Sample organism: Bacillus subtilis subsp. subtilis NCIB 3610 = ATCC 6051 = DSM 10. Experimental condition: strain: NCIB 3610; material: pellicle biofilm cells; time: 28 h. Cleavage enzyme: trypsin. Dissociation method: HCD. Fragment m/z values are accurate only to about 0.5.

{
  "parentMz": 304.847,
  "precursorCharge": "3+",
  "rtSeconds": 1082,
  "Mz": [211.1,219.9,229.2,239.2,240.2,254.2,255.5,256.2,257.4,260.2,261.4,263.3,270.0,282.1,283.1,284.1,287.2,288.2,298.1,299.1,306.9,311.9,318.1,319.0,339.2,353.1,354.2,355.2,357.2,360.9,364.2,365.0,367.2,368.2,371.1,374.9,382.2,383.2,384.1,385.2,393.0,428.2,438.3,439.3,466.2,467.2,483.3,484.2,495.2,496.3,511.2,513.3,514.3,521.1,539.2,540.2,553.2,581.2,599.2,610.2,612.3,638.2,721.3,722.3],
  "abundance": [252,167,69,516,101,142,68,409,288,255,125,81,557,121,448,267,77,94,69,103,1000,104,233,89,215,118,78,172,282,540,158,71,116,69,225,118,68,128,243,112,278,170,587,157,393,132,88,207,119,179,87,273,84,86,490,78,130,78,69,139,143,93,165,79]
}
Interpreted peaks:
- y2+ +LK, 260.2
- y3+ +P, 357.2
- y4+ +R, 513.3
- y5+ +V, 612.3
- y5++, 306.9
- y6++ +D, 364.2
- y7++ +G, 393.0
- y3-H2O+, 339.2
- b3-H2O+, 283.1
- b4-H2O+, 382.2
- parent-H2O+++, 299.1
- y4+ isotope, 514.3
Putative peptide: QGDVRPLK
Estimated confidence: very high, 99%
Calculated mass: 911.5189 Da; Organism: Bacillus subtilis; Observed mass: 911.519 Da; Order taken from the database: L7-K8